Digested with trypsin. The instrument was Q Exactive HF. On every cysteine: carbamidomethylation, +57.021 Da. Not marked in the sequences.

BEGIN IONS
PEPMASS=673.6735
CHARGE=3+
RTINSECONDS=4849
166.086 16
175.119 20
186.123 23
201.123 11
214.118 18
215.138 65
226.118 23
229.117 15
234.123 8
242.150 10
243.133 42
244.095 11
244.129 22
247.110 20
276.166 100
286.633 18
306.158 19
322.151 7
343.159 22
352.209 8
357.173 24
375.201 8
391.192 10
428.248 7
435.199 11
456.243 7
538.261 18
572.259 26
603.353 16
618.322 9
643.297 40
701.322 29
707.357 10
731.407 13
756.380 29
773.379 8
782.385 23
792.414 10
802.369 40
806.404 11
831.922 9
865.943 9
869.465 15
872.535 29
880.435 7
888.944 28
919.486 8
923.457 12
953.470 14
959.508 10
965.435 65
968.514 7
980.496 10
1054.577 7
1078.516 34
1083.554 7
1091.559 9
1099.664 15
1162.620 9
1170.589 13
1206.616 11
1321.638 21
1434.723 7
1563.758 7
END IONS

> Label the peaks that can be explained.
175.119 = y1 +R, 276.166 = y2 +T, 391.192 = y3 +D, 538.261 = y4 +F, 701.322 = y5 +Y, 802.369 = y6 +T, 965.435 = y7 +Y, 1078.516 = y8 +L, 1206.616 = y9 +K, 1321.638 = y10 +D, 1434.723 = y11 +I, 1563.758 = y12 +E, 782.385 = y12++, 831.922 = y13++ +V, 888.944 = y14++ +N, 953.470 = y15++ +E, 243.133 = b2 +IE, 357.173 = b3 +N, 456.243 = b4 +V, 1054.577 = b9, 773.379 = y12-H2O++, 880.435 = y14-NH3++, 806.404 = b13-NH3++, 215.138 = a2, 428.248 = a4, 186.123 = internal NV-CO, 201.123 = internal VE-CO, 214.118 = internal NV, 229.117 = internal VE, 244.129 = internal DK, 343.159 = internal ENV

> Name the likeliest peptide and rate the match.
1. IENVEIDKLYTYFDTR	secure, 99%

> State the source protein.
Uncharacterized protein (A0A7M7TCF4), residues 471 to 486.

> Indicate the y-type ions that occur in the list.
y1, y2, y3, y4, y5, y6, y7, y8, y9, y10, y11, y12, y13, y14 and y15.

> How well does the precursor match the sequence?
Using the theoretical m/z of 673.6738, one obtains an error of -0.5 ppm.